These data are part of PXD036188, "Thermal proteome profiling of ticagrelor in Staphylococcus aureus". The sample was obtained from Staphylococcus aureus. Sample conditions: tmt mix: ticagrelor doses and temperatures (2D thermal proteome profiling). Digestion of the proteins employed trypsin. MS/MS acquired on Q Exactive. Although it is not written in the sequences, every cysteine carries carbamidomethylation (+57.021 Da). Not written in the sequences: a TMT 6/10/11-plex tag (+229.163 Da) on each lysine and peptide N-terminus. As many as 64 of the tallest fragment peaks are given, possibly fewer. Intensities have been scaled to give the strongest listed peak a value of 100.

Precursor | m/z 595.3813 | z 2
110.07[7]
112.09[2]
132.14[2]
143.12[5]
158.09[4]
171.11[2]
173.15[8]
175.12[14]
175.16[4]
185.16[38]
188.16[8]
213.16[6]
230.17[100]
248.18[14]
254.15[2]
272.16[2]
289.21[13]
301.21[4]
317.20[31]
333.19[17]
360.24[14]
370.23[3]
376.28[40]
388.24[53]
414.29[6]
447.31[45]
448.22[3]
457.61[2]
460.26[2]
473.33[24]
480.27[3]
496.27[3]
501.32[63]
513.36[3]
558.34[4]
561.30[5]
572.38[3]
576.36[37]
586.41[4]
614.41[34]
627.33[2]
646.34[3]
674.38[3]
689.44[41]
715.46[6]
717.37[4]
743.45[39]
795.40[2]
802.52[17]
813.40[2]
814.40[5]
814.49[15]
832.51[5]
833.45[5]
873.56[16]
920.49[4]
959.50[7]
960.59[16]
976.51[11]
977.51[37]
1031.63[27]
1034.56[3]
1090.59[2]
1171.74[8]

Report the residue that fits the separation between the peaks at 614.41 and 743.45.
The separation is 129.04, consistent with glutamate (E) at residue mass 129.04.

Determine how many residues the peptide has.
Residues: 7.

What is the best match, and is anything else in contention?
SAIIEAK, probability 0.99

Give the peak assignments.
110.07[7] unassigned
112.09[2] unassigned
132.14[2] unassigned
143.12[5] unassigned
158.09[4] unassigned
171.11[2] unassigned
173.15[8] unassigned
175.12[14] unassigned
175.16[4] unassigned
185.16[38] unassigned
188.16[8] unassigned
213.16[6] unassigned
230.17[100] whole tag
248.18[14] unassigned
254.15[2] unassigned
272.16[2] unassigned
289.21[13] a1
301.21[4] unassigned
317.20[31] b1
333.19[17] unassigned
360.24[14] a2
370.23[3] b2-H2O
376.28[40] y1
388.24[53] b2
414.29[6] unassigned
447.31[45] y2
448.22[3] unassigned
457.61[2] unassigned
460.26[2] unassigned
473.33[24] a3
480.27[3] unassigned
496.27[3] unassigned
501.32[63] b3
513.36[3] unassigned
558.34[4] y3-H2O
561.30[5] unassigned
572.38[3] unassigned
576.36[37] y3
586.41[4] a4
614.41[34] b4
627.33[2] unassigned
646.34[3] unassigned
674.38[3] unassigned
689.44[41] y4
715.46[6] a5
717.37[4] unassigned
743.45[39] b5
795.40[2] unassigned
802.52[17] y5
813.40[2] unassigned
814.40[5] unassigned
814.49[15] b6
832.51[5] unassigned
833.45[5] unassigned
873.56[16] y6
920.49[4] unassigned
959.50[7] unassigned
960.59[16] unassigned
976.51[11] unassigned
977.51[37] unassigned
1031.63[27] unassigned
1034.56[3] unassigned
1090.59[2] unassigned
1171.74[8] unassigned